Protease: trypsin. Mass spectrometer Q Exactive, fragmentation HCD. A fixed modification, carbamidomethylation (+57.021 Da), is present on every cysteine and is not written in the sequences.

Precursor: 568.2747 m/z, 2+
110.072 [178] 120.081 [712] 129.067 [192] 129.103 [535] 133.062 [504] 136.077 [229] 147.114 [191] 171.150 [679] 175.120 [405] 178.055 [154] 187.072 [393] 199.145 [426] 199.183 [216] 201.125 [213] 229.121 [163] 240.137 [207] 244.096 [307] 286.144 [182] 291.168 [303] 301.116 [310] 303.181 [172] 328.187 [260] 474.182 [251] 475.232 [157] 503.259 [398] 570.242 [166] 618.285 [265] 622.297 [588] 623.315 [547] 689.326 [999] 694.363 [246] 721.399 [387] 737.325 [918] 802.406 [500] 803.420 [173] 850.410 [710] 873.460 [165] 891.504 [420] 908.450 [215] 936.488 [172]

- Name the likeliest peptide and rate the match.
  EGVLDFNADR [99%]

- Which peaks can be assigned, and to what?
  120.081 → imm F
175.120 → y1
187.072 → b2
286.144 → b3
328.187 → int(VLD)
475.232 → y4
622.297 → y5
737.325 → y6
850.410 → y7
Probably mixed in: DQGLSIMVSGK (2+, m/z 567.80): y1 147.114, b2 244.096, y3 291.168, b3 301.116, y7 721.399, y9 891.504